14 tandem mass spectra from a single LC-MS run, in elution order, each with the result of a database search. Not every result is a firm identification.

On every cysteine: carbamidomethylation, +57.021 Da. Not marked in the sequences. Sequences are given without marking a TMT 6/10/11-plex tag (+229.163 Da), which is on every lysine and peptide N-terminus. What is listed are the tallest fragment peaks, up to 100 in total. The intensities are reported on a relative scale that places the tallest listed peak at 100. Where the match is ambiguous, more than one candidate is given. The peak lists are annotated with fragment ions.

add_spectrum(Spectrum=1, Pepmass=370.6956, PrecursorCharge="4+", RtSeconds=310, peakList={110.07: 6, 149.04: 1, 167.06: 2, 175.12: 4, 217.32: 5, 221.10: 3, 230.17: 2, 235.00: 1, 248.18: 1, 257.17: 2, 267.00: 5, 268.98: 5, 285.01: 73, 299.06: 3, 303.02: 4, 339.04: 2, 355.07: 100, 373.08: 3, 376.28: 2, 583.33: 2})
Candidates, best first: unknown

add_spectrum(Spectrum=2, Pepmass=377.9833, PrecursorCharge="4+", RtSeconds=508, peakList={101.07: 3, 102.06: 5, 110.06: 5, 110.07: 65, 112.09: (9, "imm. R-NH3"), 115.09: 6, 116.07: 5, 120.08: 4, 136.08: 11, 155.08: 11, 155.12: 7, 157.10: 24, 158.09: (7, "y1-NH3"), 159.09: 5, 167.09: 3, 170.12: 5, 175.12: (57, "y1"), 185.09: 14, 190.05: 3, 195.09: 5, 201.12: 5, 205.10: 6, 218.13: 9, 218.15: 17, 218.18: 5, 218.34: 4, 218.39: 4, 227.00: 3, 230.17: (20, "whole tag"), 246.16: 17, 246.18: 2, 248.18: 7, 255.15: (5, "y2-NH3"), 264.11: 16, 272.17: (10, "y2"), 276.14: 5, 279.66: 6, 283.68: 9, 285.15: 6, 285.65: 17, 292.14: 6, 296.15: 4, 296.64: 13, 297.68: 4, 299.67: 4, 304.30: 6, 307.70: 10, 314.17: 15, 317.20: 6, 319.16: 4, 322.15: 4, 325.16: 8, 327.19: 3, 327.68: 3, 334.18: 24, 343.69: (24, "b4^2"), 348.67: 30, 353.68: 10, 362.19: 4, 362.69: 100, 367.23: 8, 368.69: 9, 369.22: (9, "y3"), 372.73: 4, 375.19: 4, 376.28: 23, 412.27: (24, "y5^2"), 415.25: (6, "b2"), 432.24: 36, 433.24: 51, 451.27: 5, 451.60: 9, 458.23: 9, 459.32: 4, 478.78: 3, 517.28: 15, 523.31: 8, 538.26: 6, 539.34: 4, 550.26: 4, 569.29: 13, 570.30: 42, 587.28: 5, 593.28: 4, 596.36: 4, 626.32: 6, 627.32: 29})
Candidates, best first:
#1 ANRDPKPPR | 65%

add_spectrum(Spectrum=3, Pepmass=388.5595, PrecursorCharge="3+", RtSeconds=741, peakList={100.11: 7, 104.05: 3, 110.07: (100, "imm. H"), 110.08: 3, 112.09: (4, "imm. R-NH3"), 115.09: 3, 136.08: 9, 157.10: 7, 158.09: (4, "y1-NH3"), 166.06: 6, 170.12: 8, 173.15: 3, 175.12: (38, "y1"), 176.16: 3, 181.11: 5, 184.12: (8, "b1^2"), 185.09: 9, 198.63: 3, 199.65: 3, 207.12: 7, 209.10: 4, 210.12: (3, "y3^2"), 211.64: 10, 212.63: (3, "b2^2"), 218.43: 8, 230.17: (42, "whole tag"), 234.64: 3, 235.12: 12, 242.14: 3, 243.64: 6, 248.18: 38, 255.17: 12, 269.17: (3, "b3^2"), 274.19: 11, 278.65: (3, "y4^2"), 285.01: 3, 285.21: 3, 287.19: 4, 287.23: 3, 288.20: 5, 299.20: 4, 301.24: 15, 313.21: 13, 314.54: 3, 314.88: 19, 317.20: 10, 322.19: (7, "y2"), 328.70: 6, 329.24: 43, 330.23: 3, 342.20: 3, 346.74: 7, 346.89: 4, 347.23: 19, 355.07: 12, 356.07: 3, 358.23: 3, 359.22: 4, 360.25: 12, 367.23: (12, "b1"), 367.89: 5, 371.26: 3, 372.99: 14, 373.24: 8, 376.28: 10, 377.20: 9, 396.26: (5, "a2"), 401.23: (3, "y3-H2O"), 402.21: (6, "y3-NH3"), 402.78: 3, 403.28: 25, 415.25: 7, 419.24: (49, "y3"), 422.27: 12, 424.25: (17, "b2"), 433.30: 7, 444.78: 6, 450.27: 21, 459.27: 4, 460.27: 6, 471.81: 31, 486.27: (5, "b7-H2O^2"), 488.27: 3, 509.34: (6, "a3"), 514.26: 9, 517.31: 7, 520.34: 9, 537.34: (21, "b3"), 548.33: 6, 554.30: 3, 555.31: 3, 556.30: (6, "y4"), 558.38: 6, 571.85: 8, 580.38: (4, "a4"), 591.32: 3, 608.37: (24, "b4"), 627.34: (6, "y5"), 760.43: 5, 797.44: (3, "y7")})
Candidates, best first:
#1 HGIAHPFR | 85%
Formula: C51[13C]4H83N16[15N]O11
Error: +0.4 ppm

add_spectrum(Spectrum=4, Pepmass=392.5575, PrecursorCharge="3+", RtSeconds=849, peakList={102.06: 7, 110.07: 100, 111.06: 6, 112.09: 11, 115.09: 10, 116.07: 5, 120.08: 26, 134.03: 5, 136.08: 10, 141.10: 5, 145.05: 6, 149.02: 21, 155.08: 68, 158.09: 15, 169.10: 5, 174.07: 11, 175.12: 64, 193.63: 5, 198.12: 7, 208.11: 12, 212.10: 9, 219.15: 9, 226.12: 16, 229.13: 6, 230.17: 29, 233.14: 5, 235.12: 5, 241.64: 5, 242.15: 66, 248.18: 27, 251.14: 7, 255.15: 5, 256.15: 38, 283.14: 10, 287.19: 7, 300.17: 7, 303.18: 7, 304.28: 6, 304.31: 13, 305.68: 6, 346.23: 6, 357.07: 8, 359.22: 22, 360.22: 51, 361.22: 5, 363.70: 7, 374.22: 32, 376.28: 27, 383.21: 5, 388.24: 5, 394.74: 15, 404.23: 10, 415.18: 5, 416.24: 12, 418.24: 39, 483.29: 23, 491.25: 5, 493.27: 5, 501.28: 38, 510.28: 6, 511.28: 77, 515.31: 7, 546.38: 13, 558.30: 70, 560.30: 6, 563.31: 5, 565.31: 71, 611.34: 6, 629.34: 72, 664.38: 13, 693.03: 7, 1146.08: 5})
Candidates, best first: no reliable match

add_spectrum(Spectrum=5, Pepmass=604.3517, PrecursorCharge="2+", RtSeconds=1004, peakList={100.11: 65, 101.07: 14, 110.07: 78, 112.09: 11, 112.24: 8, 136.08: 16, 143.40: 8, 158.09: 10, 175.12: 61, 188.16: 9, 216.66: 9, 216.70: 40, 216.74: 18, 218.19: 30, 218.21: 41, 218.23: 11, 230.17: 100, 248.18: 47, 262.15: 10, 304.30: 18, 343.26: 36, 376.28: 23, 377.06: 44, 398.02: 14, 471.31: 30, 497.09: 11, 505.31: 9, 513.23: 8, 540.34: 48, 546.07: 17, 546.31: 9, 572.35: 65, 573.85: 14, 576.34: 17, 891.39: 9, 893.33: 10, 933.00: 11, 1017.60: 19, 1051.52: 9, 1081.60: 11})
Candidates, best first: no reliable match

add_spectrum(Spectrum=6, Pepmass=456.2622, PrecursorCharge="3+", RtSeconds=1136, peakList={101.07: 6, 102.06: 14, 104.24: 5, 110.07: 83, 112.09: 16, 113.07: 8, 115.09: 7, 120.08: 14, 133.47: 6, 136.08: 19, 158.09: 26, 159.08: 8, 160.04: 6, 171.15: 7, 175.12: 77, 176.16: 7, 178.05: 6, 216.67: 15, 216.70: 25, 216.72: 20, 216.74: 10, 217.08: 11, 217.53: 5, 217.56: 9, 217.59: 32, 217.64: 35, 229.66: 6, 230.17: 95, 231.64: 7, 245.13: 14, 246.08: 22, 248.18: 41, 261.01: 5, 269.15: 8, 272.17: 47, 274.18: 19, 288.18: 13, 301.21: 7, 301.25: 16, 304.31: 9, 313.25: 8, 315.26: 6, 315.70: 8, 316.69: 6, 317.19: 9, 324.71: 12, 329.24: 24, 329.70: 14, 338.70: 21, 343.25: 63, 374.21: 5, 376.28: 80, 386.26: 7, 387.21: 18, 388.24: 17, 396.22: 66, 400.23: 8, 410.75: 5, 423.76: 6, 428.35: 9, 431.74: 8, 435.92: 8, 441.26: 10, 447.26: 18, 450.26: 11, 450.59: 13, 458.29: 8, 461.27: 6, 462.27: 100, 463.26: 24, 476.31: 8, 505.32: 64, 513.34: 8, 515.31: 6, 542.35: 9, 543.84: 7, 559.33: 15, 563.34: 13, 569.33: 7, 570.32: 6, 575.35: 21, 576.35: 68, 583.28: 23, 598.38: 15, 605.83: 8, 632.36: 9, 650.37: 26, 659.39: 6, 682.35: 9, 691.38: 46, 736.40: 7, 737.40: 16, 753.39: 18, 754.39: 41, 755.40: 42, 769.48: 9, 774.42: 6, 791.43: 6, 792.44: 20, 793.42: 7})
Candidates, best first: unassigned

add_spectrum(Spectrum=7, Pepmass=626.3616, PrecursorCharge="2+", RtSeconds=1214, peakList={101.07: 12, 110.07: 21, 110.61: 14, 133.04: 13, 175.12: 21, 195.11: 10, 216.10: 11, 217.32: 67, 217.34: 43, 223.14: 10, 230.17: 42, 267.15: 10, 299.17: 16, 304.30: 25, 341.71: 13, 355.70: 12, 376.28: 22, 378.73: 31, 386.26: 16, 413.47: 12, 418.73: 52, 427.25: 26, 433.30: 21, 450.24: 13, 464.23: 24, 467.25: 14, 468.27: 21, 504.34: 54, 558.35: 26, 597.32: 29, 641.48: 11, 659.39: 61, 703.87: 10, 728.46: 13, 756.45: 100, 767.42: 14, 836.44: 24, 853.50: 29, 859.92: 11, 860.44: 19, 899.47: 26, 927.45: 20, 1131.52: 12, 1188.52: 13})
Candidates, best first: no reliable match

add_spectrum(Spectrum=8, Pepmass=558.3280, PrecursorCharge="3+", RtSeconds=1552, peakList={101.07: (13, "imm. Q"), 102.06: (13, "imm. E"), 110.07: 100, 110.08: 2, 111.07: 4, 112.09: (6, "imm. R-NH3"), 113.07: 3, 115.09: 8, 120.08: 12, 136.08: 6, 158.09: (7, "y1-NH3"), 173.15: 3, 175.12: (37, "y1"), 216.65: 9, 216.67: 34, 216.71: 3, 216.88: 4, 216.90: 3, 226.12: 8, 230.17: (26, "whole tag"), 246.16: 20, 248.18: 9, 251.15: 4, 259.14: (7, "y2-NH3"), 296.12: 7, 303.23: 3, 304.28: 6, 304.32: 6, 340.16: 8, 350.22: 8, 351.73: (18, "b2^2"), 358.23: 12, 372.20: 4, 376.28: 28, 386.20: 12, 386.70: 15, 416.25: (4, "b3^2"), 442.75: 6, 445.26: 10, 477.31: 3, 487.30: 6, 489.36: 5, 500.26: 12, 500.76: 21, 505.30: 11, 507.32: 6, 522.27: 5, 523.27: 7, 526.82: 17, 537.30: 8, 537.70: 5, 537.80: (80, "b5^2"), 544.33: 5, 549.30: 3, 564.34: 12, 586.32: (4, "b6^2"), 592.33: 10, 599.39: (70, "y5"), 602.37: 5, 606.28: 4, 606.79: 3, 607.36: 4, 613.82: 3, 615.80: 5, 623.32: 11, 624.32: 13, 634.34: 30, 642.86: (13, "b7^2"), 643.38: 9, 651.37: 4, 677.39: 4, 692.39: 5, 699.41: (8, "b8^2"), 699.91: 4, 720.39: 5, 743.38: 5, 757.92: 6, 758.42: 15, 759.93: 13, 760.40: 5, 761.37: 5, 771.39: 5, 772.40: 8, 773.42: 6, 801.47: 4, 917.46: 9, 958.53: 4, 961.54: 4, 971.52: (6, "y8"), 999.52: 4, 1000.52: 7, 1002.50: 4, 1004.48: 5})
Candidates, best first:
#1 KDEQDPLLTR | 85%
Formula: C67[13C]8H127N17[15N]2O23
Error: +3.6 ppm
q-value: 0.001
Further peaks fit a co-eluting peptide: QFEHLDPQNQHTFEAR, 4+, precursor 557.28. Ions: 246.16 is y2; 505.30 is b2; 522.27 is y4; 623.32 is y5; 634.34 is b3; 999.52 is b6

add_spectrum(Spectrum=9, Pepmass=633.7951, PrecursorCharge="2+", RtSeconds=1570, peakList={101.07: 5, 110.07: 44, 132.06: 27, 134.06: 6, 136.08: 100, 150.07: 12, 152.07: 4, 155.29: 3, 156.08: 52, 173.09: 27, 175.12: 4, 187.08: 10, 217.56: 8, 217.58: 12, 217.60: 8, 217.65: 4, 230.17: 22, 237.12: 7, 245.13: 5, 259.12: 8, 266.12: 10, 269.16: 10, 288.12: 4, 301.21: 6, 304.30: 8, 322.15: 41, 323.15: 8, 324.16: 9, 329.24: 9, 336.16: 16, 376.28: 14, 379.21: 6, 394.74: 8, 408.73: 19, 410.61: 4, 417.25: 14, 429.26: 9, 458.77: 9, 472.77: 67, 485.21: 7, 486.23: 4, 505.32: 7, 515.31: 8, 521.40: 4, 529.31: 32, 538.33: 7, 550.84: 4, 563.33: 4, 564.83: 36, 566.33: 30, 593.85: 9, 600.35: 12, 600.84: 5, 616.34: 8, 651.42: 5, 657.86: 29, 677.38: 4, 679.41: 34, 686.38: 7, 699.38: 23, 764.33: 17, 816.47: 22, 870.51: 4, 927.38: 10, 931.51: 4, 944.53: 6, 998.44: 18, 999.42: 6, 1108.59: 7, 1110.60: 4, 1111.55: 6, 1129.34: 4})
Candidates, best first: none found

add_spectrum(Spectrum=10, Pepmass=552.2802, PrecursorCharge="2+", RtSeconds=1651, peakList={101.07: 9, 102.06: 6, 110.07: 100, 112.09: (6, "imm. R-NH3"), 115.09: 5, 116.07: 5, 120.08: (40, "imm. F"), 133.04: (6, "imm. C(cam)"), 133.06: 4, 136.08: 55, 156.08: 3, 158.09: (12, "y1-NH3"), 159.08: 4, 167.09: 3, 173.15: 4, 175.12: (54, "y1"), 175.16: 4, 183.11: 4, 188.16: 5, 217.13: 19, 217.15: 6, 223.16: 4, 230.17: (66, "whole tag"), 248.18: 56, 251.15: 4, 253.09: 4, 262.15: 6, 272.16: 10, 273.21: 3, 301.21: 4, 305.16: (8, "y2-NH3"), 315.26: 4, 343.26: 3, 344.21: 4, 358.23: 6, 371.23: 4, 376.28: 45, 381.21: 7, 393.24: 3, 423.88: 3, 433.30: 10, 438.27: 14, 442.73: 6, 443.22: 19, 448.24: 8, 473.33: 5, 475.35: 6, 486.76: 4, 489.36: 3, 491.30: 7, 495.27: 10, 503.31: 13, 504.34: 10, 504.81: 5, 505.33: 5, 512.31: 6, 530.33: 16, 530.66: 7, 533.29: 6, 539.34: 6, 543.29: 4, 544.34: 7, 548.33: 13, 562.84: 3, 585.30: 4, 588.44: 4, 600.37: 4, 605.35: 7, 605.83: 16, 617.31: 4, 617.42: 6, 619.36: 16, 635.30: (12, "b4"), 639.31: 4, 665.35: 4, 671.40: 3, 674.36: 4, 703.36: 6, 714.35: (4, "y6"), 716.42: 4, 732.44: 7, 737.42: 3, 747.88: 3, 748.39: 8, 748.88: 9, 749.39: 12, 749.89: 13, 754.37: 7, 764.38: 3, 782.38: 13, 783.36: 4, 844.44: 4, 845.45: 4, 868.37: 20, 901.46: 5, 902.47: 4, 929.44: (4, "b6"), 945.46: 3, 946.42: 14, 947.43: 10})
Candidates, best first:
#1 CGSTFFR | 45%

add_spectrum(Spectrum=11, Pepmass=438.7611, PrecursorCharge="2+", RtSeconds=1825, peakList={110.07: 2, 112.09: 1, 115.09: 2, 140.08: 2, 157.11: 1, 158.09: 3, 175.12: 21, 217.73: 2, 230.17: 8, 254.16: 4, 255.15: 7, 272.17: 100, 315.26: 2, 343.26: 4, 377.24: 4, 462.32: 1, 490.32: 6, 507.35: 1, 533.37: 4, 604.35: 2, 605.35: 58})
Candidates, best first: unassigned

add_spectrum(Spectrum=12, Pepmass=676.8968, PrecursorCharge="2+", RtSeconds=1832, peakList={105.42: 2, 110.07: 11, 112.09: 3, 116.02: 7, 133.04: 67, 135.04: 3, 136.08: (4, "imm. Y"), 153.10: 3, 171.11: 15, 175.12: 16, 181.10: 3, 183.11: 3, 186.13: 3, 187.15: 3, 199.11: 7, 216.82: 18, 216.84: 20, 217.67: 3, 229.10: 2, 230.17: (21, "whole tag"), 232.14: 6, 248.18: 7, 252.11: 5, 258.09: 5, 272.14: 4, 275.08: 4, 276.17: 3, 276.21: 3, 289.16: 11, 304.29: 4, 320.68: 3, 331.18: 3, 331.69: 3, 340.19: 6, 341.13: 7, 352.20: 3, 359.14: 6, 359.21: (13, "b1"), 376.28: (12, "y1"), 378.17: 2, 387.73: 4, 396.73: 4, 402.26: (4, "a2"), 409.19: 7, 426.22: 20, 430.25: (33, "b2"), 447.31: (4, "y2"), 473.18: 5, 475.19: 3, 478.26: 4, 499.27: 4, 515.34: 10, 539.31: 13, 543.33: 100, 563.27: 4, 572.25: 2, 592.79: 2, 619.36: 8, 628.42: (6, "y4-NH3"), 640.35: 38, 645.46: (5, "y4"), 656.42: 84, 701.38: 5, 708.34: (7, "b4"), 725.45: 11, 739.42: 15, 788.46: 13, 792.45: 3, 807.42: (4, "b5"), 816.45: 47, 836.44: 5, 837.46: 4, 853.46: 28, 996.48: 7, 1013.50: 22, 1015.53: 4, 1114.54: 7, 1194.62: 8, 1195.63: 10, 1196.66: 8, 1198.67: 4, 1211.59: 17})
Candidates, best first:
#1 EAYDVVAK | 70%
Further peaks fit a co-eluting peptide: EALICPTCNVTIHNR, 3+, precursor 676.35. Ions: 175.12 is y1; 289.16 is y2; 426.22 is y3; 539.31 is y4; 543.33 is b3; 640.35 is y5; 656.42 is b4; 739.42 is y6; 816.45 is b5; 853.46 is y7; 1013.50 is y8; 1114.54 is y9; 1211.59 is y10

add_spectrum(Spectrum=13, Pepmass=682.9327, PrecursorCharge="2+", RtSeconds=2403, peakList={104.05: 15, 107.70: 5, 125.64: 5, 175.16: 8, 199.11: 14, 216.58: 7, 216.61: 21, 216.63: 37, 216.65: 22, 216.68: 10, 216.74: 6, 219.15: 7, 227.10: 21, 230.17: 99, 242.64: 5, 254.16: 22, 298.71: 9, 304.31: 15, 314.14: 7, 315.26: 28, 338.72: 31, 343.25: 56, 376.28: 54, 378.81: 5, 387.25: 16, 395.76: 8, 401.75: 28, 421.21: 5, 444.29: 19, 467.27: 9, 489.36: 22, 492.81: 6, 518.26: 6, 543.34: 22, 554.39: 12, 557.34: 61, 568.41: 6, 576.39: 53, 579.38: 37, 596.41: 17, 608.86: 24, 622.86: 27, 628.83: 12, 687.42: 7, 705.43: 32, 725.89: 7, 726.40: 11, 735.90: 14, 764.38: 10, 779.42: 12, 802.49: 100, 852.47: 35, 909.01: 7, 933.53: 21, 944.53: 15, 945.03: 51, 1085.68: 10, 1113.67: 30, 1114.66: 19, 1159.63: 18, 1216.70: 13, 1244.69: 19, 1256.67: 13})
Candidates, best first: not identified
Seems to contain ions of: LPRPPPPEMPESLK, 3+, precursor 682.73. Ions: 376.28 is y1; 489.36 is y2; 576.39 is y3; 596.41 is b3; 705.43 is y4; 802.49 is y5; 1159.63 is y8; 1244.69 is b9; 1256.67 is y9

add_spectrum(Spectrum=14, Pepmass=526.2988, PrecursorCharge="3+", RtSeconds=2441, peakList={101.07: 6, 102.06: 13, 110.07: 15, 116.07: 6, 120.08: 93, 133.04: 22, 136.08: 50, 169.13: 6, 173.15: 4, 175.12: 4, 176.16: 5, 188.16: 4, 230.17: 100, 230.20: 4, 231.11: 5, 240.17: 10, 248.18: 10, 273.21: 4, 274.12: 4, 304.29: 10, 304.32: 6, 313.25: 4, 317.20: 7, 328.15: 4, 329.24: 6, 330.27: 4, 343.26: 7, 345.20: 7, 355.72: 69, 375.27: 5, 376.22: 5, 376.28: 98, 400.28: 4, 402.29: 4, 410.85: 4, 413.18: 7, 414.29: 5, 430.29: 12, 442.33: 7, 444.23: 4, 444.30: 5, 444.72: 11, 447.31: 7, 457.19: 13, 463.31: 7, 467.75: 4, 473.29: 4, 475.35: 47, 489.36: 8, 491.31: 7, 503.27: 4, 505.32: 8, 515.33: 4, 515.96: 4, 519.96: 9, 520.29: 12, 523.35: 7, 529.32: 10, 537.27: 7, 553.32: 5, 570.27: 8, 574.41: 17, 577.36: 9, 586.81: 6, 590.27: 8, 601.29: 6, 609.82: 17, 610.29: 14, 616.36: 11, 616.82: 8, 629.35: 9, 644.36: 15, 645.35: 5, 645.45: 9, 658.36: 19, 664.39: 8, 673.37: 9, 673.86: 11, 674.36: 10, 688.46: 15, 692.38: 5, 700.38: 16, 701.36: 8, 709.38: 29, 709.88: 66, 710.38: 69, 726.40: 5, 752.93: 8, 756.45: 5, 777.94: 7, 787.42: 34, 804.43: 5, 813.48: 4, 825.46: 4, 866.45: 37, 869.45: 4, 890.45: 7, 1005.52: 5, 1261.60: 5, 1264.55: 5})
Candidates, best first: unknown
Seems to contain ions of: TIGDGNFAVVK, 3+, precursor 526.98. Ions: 376.28 is y1; 444.30 is b2; 475.35 is y2; 574.41 is y3; 645.45 is y4; 673.37 is b5; 787.42 is b6; 1005.52 is b8

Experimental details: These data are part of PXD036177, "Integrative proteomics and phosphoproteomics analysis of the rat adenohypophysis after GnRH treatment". Sampled organism(s): Rattus norvegicus. Recorded for this sample: material: adenohypophysis; multiplexed conditions: negative control and GnRH (gonadorelin) treated. The digest was prepared with trypsin. MS instrument: Q Exactive HF | fragmentation: HCD.